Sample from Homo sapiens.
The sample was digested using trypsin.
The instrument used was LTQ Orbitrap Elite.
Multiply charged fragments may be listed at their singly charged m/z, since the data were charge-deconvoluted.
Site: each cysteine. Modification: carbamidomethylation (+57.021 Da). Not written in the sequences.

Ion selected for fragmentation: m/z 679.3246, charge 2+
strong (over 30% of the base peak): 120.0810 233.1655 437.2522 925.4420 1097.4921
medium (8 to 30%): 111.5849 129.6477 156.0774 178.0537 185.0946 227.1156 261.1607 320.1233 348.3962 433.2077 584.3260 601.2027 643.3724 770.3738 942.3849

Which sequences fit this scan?
LFGDPDEFPLAH (firm, 99%)

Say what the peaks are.
y1 156.0774
y2 227.1156
y4 437.2522
y5 584.3260
y8 925.4420
y10 1097.4921
b2 261.1607
b4 433.2077
a2 233.1655
internal FGD 320.1233
F immonium 120.0810

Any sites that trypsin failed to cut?
None were missed.

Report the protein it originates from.
Programmed cell death protein 7 (PDCD7, Q8N8D1), residues 411 to 422.